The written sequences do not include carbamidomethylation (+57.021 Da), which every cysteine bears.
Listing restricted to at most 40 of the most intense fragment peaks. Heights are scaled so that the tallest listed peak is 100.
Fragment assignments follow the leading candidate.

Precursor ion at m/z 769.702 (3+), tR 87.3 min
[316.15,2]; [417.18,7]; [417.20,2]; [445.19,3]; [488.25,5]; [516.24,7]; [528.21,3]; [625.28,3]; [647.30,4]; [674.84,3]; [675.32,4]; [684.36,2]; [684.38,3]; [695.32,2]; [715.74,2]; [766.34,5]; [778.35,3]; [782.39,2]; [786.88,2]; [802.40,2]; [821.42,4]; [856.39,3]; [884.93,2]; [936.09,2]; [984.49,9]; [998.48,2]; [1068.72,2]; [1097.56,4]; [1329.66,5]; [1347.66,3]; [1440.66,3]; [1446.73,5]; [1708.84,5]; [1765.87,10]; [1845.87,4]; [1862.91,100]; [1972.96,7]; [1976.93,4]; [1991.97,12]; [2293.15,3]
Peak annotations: {"y5": 684.38, "y6 +H": 821.42, "y7 +Y": 984.49, "y8 +I": 1097.56, "y10 +SY": 1347.66, "y11 +V": 1446.73, "y13 +FD": 1708.84, "y14 +G": 1765.87, "y15 +P": 1862.91, "y16 +E": 1991.97, "b3 +SDI": 316.15, "b4 +E": 445.19, "y10-18": 1329.66, "y15-17": 1845.87, "a4": 417.20, "PGFD internal": 417.18}
Potential peptides:
  SDIEPGFDVSYIYHNFYLK (prob. 99%)
Modifications: none
Matched intensity: 70%
Cleavages seen: 10 of 18
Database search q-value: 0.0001
Precursor neutral mass: 2306.084 Da

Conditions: Protein digestion was performed with trypsin. The measurements were made on timsTOF Pro.